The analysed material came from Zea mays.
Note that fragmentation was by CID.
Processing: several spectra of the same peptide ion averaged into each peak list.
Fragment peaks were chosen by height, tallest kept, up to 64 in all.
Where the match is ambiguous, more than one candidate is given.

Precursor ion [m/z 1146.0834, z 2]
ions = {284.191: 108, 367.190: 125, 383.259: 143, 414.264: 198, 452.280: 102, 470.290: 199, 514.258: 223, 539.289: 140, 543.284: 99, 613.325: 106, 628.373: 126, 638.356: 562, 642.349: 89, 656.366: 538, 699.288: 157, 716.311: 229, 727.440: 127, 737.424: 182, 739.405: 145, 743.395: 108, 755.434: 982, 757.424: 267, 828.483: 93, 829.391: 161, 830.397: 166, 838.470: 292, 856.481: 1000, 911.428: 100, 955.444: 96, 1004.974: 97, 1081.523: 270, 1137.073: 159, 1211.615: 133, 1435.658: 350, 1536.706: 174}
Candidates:
- AVIVSWVTPEEPGPSEVFYGK (99%)
Mods: none; Monoisotopic mass: 2290.1522 Da; Order not shown by the fragments: A1-I3, P9-E11, P12-P14, S15-E16, Y19-K21
Interpreted peaks: {"856.481": "b8", "755.434": "b7", "638.356": "b6-H2O", "656.366": "b6", "1435.658": "y13", "838.470": "b8-H2O", "514.258": "y4", "470.290": "b5", "737.424": "b7-H2O", "1536.706": "y14", "830.397": "y7 M+1", "829.391": "y7", "1137.073": "precursor-H2O^2", "383.259": "b4", "1211.615": "b11", "727.440": "a7", "628.373": "a6", "367.190": "y3", "284.191": "b3", "613.325": "y5", "452.280": "b5-H2O", "911.428": "y16^2", "828.483": "a8"}